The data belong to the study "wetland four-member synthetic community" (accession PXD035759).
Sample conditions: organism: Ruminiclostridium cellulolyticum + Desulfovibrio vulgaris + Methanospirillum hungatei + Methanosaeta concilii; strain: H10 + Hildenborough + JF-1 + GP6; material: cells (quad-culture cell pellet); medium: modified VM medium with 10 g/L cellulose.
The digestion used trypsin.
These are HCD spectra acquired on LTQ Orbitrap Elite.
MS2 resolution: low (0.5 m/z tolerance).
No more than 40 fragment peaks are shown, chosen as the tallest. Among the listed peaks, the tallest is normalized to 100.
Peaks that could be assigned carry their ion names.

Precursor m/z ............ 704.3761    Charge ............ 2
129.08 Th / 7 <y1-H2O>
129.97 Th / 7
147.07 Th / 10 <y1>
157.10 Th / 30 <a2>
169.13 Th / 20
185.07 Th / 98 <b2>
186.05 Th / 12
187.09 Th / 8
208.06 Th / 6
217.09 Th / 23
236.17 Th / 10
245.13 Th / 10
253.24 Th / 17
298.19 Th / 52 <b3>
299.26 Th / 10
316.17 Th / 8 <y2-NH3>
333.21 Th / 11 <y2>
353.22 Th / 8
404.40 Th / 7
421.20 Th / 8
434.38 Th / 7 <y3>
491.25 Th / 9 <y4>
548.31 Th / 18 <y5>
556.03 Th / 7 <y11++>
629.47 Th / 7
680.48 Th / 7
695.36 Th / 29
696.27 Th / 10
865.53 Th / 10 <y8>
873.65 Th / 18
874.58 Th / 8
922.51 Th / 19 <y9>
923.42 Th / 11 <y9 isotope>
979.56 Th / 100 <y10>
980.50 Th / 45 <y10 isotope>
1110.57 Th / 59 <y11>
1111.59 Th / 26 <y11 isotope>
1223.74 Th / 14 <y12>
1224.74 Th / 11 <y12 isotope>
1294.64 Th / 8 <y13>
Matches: {"IALMGGGIFGGTWK": 0.99}
PTMs: none
Elemental formula: C66H102N16O16S
Precursor error: -0.3 ppm
Intensity explained: 71%
Species: Ruminiclostridium cellulolyticum
Neutral mass: 1406.738 Da
Residues whose order the peaks leave open: G7-F9